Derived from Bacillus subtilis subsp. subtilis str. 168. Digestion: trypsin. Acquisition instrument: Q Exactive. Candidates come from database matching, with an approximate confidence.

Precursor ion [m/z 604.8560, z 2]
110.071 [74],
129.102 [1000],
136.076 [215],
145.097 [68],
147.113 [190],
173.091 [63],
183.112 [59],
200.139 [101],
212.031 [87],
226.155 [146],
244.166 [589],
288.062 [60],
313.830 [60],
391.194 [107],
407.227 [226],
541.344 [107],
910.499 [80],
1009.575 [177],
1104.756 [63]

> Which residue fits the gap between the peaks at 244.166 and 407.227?
Subtraction gives 163.061, which matches the residue mass of tyrosine (Y) (163.063).

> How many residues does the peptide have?
10 residues.

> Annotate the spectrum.
- 147.113: y1
- 244.166: y2
- 407.227: y3
- 910.499: y7
- 1009.575: y8
- 200.139: b2
- 129.102: y1-H2O
- 226.155: y2-H2O
- 183.112: b2-NH3
- 136.076: immonium Y

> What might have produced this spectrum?
- KAVVYQIYPK	99%

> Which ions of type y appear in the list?
y1, y2, y3, y7 and y8.

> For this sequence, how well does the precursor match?
By calculation the m/z is 604.8555, which means an error of +0.8 ppm.

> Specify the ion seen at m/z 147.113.
You are looking at y1 at m/z 147.113, which corresponds to the last residue (K), charge 1+.